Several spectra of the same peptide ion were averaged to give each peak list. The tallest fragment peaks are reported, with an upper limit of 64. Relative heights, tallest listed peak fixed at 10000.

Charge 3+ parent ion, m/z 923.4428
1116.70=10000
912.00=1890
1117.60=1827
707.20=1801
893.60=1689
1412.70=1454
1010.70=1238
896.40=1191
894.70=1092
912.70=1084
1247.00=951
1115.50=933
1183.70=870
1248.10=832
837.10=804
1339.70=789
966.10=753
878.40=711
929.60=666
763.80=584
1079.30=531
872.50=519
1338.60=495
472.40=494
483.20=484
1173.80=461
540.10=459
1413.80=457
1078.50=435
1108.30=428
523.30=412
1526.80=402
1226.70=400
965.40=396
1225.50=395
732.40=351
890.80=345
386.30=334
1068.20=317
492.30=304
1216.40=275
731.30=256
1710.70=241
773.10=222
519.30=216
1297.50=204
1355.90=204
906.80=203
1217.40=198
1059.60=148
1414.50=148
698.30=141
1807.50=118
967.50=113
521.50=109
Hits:
  QM(+15.99)FNPDYALFLPVTGDATTFHPNR	0.99
Modified residues: oxidation on M2; Molecular formula: C126H182N32O37S; Monoisotopic mass: 2767.3064 Da; Source protein: E3 ubiquitin-protein ligase ptr1 (ptr1, O13834); Species: Schizosaccharomyces pombe; Residues the ladder does not order: Q1-M2, Y7-A8, F10-L11, P12-V13, T18-F20, H21-R24
Ion assignments: 472.40 = y8++; 519.30 = b4-H2O; 523.30 = y4; 707.20 = y13++; 731.30 = b6-H2O; 732.40 = b6-NH3; 837.10 = y15++; 872.50 = y7; 893.60 = y16++; 965.40 = b8-H2O; 1010.70 = y18++; 1068.20 = y19++; 1078.50 = b9-H2O; 1115.50 = y10; 1116.70 = y20++; 1173.80 = y21++; 1216.40 = y11; 1217.40 = y11 M+1; 1225.50 = b10-H2O; 1247.00 = y22++; 1338.60 = b11-H2O; 1339.70 = b11-NH3; 1412.70 = y13; 1413.80 = y13 M+1; 1710.70 = b15

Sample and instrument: The analysed material came from Schizosaccharomyces pombe. Acquired with CID fragmentation. Low-resolution MS/MS; allow 0.5 m/z on fragment masses.